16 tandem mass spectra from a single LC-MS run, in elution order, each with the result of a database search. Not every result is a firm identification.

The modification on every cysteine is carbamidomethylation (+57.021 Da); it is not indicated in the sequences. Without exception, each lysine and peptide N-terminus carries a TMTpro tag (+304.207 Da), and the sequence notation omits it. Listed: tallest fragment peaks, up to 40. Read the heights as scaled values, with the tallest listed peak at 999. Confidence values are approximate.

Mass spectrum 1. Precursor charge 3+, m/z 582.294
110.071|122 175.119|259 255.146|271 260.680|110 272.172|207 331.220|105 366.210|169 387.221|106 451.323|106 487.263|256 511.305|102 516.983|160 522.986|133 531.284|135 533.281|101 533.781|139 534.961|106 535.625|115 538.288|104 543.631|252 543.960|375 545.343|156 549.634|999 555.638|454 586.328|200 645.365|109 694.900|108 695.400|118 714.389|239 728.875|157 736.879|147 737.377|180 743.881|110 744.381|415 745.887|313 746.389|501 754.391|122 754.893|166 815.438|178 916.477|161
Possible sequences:
1. RSNS[Phospho]TTQVSQPR | good
Fragment ions: 175.119 [y1], 272.172 [y2], 487.263 [y4], 586.328 [y5], 714.389 [y6], 815.438 [y7], 916.477 [y8], 255.146 [y2-NH3], 645.365 [b3-NH3], 366.210 [b4-H3PO4++], 531.284 [b7-H3PO4++], 549.634 [parent-H3PO4+++]

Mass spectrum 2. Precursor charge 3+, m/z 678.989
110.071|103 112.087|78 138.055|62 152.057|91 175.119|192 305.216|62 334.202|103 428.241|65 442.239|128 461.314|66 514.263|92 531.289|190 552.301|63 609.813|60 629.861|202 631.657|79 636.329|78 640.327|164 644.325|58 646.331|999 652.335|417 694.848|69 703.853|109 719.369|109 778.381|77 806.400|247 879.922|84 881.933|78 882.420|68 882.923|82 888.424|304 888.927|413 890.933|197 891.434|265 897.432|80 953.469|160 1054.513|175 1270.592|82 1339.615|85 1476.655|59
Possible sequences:
1. RHS[Phospho]SETFSSTPSATR | firm
Fragment ions: 175.119 [y1], 531.289 [y5], 719.369 [y7], 806.400 [y8], 953.469 [y9], 1054.513 [y10], 1270.592 [y12], 461.314 [b1], 514.263 [y5-NH3], 1339.615 [y13-H3PO4], 334.202 [b3-H3PO4++], 442.239 [b5-H3PO4++], 609.813 [b8-H3PO4++], 703.853 [b10-H3PO4++], 881.933 [b14-H3PO4++], 646.331 [parent-H3PO4+++], 110.071 [imm. H], 112.087 [imm. R-NH3], 305.216 [tag ion]

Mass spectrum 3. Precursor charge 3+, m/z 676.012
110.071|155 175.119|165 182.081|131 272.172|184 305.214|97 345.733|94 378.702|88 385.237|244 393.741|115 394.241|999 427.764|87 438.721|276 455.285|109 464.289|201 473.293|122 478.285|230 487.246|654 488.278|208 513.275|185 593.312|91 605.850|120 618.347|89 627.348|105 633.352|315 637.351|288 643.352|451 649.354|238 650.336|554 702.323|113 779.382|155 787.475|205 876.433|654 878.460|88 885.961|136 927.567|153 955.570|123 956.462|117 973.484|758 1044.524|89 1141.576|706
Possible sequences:
1. RVASS[Phospho]PAPPEGPSHPR | good
Fragment ions: 175.119 [y1], 272.172 [y2], 593.312 [y5], 650.336 [y6], 779.382 [y7], 876.433 [y8], 438.721 [y8++], 973.484 [y9], 487.246 [y9++], 1044.524 [y10], 1141.576 [y11], 956.462 [y9-NH3], 787.475 [b5-H3PO4], 394.241 [b5-H3PO4++], 955.570 [b7-H3PO4], 478.285 [b7-H3PO4++], 643.352 [parent-H3PO4+++], 110.071 [imm. H], 305.214 [tag ion]

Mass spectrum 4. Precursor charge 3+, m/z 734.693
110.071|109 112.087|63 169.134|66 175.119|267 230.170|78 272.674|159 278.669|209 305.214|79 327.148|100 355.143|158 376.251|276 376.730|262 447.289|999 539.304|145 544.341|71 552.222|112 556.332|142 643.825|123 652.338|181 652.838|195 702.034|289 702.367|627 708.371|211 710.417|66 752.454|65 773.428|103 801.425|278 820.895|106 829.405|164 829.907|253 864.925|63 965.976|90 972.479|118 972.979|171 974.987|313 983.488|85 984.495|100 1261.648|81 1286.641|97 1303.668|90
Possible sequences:
1. AAPPCPPCQS[Phospho]PVPQRR | good
Fragment ions: 175.119 [y1], 556.332 [y4], 278.669 [y4++], 752.454 [y6], 376.730 [y6++], 376.251 [b1], 447.289 [b2], 544.341 [b3], 801.425 [b5], 539.304 [y4-NH3], 1303.668 [y11-H3PO4], 652.338 [y11-H3PO4++], 829.405 [y14-H3PO4++], 864.925 [y15-H3PO4++], 773.428 [a5], 702.034 [parent-H3PO4+++], 355.143 [PPC internal], 112.087 [imm. R-NH3], 305.214 [tag ion], 652.838 [y11-H3PO4++ M+1], 702.367 [parent-H3PO4+++ M+1], 829.907 [y14-H3PO4++ M+1]

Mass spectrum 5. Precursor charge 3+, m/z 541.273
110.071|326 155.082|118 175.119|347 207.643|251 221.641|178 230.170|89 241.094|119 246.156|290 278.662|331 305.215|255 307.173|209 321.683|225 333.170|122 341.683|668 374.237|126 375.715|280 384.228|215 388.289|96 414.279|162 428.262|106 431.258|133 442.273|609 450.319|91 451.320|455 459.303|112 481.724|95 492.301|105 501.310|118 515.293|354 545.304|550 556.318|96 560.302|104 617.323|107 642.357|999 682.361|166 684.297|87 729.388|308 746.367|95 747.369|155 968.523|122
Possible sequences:
1. HNGS[Phospho]LSPGLEAR | firm
Fragment ions: 175.119 [y1], 246.156 [y2], 545.304 [y5], 642.357 [y6], 321.683 [y6++], 729.388 [y7], 442.273 [b1], 221.641 [b1++], 556.318 [b2], 278.662 [b2++], 307.173 [b3++], 968.523 [y10-H3PO4], 682.361 [b4-H3PO4], 341.683 [b4-H3PO4++], 481.724 [b6-H2O++], 414.279 [a1], 155.082 [PG internal], 110.071 [imm. H], 305.215 [tag ion]

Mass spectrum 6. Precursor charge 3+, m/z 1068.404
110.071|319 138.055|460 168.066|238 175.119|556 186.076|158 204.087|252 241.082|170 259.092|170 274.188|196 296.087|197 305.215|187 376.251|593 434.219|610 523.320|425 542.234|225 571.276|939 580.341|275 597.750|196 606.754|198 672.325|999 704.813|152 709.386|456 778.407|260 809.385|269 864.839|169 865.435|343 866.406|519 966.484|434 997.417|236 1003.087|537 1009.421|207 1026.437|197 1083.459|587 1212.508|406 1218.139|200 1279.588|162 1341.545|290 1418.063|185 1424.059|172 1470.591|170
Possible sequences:
1. AFGES[Phospho]STES[Phospho]DEEEEEGCGHTHCVR | speculative
2. AFGESS[Phospho]TES[Phospho]DEEEEEGCGHTHCVR | speculative
3. AFGESST[Phospho]ES[Phospho]DEEEEEGCGHTHCVR | speculative
Fragment ions (best match): 175.119 [y1], 274.188 [y2], 434.219 [y3], 571.276 [y4], 672.325 [y5], 809.385 [y6], 866.406 [y7], 1026.437 [y8], 1083.459 [y9], 542.234 [y9++], 1212.508 [y10], 606.754 [y10++], 1341.545 [y11], 1470.591 [y12], 864.839 [y14++], 376.251 [b1], 523.320 [b2], 580.341 [b3], 709.386 [b4], 597.750 [y10-H2O++], 778.407 [b5-H3PO4], 865.435 [b6-H3PO4], 966.484 [b7-H3PO4], 241.082 [EE-H2O internal], 259.092 [EE internal], 110.071 [imm. H], 305.215 [tag ion]

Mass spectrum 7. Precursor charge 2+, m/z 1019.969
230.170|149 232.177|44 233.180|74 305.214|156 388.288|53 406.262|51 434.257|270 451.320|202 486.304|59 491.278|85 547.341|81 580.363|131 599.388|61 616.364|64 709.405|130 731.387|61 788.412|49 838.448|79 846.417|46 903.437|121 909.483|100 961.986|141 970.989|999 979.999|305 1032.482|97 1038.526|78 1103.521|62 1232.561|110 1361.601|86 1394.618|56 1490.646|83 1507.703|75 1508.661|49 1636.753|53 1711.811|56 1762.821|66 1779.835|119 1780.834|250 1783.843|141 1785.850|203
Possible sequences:
1. ET[Phospho]FSSAEGT[Phospho]VDK | speculative
2. ETFSS[Phospho]AEGT[Phospho]VDK | speculative
3. ETFS[Phospho]SAEGT[Phospho]VDK | speculative
Fragment ions (best match): 451.320 [y1], 846.417 [y4], 903.437 [y5], 1032.482 [y6], 1103.521 [y7], 434.257 [b1], 1507.703 [y11-H3PO4], 1038.526 [b7-H3PO4], 1490.646 [b11-H3PO4], 406.262 [a1], 970.989 [parent-H3PO4++]

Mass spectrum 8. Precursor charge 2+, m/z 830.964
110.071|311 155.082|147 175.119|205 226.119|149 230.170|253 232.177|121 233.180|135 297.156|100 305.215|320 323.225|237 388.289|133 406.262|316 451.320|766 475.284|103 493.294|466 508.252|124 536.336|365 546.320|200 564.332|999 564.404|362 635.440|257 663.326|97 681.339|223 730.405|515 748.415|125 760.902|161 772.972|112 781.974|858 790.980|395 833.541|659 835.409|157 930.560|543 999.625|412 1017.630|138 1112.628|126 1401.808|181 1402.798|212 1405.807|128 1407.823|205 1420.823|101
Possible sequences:
1. TSAPS[Phospho]PTALK | firm
Fragment ions: 451.320 [y1], 564.404 [y2], 635.440 [y3], 833.541 [y5], 406.262 [b1], 493.294 [b2], 564.332 [b3], 999.625 [y7-H3PO4], 475.284 [b2-H2O], 546.320 [b3-H2O], 730.405 [b5-H3PO4], 1112.628 [b9-H3PO4], 536.336 [a3], 781.974 [parent-H3PO4++], 305.215 [tag ion]

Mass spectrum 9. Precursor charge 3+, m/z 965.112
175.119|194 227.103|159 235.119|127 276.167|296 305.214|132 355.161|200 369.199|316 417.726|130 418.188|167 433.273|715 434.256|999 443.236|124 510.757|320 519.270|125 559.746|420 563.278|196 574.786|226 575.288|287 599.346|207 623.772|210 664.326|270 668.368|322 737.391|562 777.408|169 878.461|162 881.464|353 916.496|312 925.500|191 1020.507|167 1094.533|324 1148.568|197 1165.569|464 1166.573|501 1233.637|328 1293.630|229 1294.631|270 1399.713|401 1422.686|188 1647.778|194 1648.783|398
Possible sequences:
1. EPHS[Phospho]PADQPEQQAESTLTSAETR | firm
Fragment ions: 175.119 [y1], 276.167 [y2], 563.278 [y5], 664.326 [y6], 777.408 [y7], 878.461 [y8], 1094.533 [y10], 1165.569 [y11], 1293.630 [y12], 1647.778 [y15], 434.256 [b1], 668.368 [b3], 418.188 [b4++], 559.746 [b7++], 623.772 [b8++], 737.391 [b4-H3PO4], 369.199 [b4-H3PO4++], 417.726 [b5-H3PO4++], 1020.507 [b7-H3PO4], 510.757 [b7-H3PO4++], 1148.568 [b8-H3PO4], 574.786 [b8-H3PO4++], 227.103 [PE internal], 235.119 [PH internal], 355.161 [QPE internal], 305.214 [tag ion], 575.288 [b8-H3PO4++ M+1], 1166.573 [y11 M+1], 1294.631 [y12 M+1]

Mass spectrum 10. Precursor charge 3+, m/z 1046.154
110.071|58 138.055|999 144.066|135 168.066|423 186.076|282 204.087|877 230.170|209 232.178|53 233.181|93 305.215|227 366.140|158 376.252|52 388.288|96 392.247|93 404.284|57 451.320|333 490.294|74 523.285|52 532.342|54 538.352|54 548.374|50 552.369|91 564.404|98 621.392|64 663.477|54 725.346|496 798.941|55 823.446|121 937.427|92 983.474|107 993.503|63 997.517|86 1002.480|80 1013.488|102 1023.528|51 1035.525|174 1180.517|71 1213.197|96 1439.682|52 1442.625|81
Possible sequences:
1. SMSDPDQDFDKEPDSDS[Phospho]TK | fair
2. SMSDPDQDFDKEPDS[Phospho]DSTK | speculative
Fragment ions (best match): 451.320 [y1], 552.369 [y2], 392.247 [b1], 523.285 [b2], 725.346 [b4], 937.427 [b6], 1180.517 [b8], 1002.480 [b12++], 621.392 [y3-H3PO4], 823.446 [y5-H3PO4], 1035.525 [y7-H3PO4], 798.941 [y9-H3PO4++], 1013.488 [parent-H3PO4+++], 305.215 [tag ion]

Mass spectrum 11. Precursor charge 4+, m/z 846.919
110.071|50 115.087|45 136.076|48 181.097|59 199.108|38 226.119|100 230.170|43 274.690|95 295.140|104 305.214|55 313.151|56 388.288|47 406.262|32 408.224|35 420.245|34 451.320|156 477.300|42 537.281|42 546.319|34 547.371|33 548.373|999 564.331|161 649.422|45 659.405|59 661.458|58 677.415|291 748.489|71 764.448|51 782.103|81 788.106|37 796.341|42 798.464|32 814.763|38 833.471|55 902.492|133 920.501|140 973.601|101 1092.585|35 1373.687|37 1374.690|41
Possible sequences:
1. TASISSS[Phospho]PSEGTPTVGSYGCTPQSLPK | speculative
2. TASISS[Phospho]SPSEGTPTVGSYGCTPQSLPK | speculative
3. TASISSSPSEGT[Phospho]PTVGSYGCTPQSLPK | speculative
4. TASISSSPSEGTPTVGSYGCT[Phospho]PQSLPK | speculative
Fragment ions (best match): 451.320 [y1], 548.373 [y2], 274.690 [y2++], 661.458 [y3], 748.489 [y4], 973.601 [y6], 406.262 [b1], 477.300 [b2], 564.331 [b3], 677.415 [b4], 764.448 [b5], 546.319 [b3-H2O], 659.405 [b4-H2O], 833.471 [b6-H2O], 920.501 [b7-H3PO4], 649.422 [a4], 181.097 [TP-H2O internal], 199.108 [TP internal], 226.119 [PQ internal], 295.140 [PQS-H2O internal], 313.151 [PQS internal], 136.076 [imm. Y], 305.214 [tag ion]

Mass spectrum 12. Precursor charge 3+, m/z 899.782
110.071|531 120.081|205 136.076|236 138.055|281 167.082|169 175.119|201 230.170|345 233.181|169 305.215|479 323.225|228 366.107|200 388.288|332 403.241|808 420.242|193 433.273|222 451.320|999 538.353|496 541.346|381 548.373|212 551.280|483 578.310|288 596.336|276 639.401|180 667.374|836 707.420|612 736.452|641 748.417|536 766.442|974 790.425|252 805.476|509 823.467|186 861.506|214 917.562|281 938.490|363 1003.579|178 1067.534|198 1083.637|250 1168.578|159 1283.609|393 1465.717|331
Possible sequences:
1. QYAVGDETDLSIPTS[Phospho]PTSK | good
Fragment ions: 451.320 [y1], 538.353 [y2], 639.401 [y3], 736.452 [y4], 551.280 [y7++], 433.273 [b1], 596.336 [b2], 667.374 [b3], 766.442 [b4], 823.467 [b5], 938.490 [b6], 1067.534 [b7], 1168.578 [b8], 1283.609 [b9], 805.476 [y5-H3PO4], 403.241 [y5-H3PO4++], 1003.579 [y7-H3PO4], 1465.717 [b11-H2O], 366.107 [PTS[Phospho] internal], 136.076 [imm. Y], 305.215 [tag ion]

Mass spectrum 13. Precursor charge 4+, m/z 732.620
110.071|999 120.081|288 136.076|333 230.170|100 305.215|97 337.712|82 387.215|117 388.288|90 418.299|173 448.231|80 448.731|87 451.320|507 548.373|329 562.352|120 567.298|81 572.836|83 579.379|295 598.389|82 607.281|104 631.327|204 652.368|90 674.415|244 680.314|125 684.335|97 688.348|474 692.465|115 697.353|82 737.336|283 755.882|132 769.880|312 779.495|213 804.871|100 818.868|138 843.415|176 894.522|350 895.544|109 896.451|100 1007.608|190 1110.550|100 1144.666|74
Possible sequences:
1. RNES[Phospho]SSSVQNYFHLDSLQK | fair
2. RNESSS[Phospho]SVQNYFHLDSLQK | speculative
3. RNESS[Phospho]SSVQNYFHLDSLQK | speculative
4. RNESSSS[Phospho]VQNYFHLDSLQK | speculative
Fragment ions (best match): 451.320 [y1], 579.379 [y2], 692.465 [y3], 779.495 [y4], 894.522 [y5], 1007.608 [y6], 1144.666 [y7], 572.836 [y7++], 680.314 [b9++], 737.336 [b10++], 818.868 [b11++], 562.352 [y2-NH3], 387.215 [b4-H3PO4++], 567.298 [b8-H3PO4++], 607.281 [b8-H2O++], 631.327 [b9-H3PO4++], 688.348 [b10-H3PO4++], 769.880 [b11-H3PO4++], 843.415 [b12-H3PO4++], 110.071 [imm. H], 120.081 [imm. F], 136.076 [imm. Y], 305.215 [tag ion]

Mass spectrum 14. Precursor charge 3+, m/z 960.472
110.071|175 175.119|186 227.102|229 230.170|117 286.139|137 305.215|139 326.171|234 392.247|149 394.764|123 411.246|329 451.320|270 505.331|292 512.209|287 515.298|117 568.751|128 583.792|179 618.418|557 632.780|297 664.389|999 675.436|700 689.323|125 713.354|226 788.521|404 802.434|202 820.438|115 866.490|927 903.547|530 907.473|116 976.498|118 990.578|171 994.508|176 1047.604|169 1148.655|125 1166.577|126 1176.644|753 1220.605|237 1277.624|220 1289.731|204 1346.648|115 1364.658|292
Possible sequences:
1. SLLGLDSGELQSGPESSSS[Phospho]PGVHVR | good
2. SLLGLDSGELQSGPESSS[Phospho]SPGVHVR | speculative
Fragment ions (best match): 175.119 [y1], 411.246 [y3], 664.389 [y6], 392.247 [b1], 505.331 [b2], 618.418 [b3], 675.436 [b4], 788.521 [b5], 903.547 [b6], 990.578 [b7], 1047.604 [b8], 1176.644 [b9], 1289.731 [b10], 820.438 [y8-H3PO4], 907.473 [y9-H3PO4], 994.508 [y10-H3PO4], 1220.605 [y12-H3PO4], 1277.624 [y13-H3PO4], 1364.658 [y14-H3PO4], 1148.655 [a9], 227.102 [PE internal], 286.139 [GLD internal], 110.071 [imm. H], 305.215 [tag ion]

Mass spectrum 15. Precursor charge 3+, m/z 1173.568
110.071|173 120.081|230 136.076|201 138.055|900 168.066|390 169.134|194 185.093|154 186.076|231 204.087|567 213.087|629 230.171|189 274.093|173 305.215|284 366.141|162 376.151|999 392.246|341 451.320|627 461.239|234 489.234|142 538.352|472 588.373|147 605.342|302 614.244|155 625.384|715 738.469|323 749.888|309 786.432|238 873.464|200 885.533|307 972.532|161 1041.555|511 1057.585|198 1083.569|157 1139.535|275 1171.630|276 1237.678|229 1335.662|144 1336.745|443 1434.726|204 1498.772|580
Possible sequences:
1. SPVS[Phospho]ESVS[Phospho]PVVPDYLPTENGDFLSSK | tentative
2. SPVSES[Phospho]VS[Phospho]PVVPDYLPTENGDFLSSK | tentative
Fragment ions (best match): 451.320 [y1], 538.352 [y2], 625.384 [y3], 738.469 [y4], 885.533 [y5], 1057.585 [y7], 1171.630 [y8], 1498.772 [y11], 749.888 [y11++], 392.246 [b1], 588.373 [b3], 786.432 [b5-H3PO4], 873.464 [b6-H3PO4], 972.532 [b7-H3PO4], 1139.535 [b8-H3PO4], 1335.662 [b10-H3PO4], 1434.726 [b11-H3PO4], 185.093 [PD-CO internal], 213.087 [PD internal], 376.151 [PDY internal], 489.234 [PDYL internal], 614.244 [PTENGD internal], 120.081 [imm. F], 136.076 [imm. Y], 305.215 [tag ion]

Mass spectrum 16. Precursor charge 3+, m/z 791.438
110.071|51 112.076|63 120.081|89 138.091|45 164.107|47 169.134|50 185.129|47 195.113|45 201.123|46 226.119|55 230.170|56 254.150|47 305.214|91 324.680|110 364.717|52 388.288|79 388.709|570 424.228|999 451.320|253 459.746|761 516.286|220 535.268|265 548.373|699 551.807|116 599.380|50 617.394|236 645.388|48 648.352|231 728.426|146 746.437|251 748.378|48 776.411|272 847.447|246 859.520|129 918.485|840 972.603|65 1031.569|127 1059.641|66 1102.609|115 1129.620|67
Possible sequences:
1. DDLQAAIALSLLES[Phospho]PK | firm
Fragment ions: 451.320 [y1], 548.373 [y2], 535.268 [b2], 648.352 [b3], 776.411 [b4], 847.447 [b5], 918.485 [b6], 1031.569 [b7], 1102.609 [b8], 617.394 [y3-H3PO4], 746.437 [y4-H3PO4], 859.520 [y5-H3PO4], 972.603 [y6-H3PO4], 1059.641 [y7-H3PO4], 185.129 [AI internal], 201.123 [LS internal], 305.214 [tag ion]

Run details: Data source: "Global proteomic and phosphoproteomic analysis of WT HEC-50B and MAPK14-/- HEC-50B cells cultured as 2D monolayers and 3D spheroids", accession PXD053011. Species of origin: Homo sapiens. The sample: strain: HEC-50B; material: cells; time: 12 days culture; extract: phosphopeptides (Fe-NTA enrichment); mixed conditions: wild type and MAPK14 knockout, 2D monolayer and 3D spheroid; fraction: 2. The sample was digested using trypsin. The mass spectrometer used was Orbitrap Exploris 480, with HCD as the fragmentation method.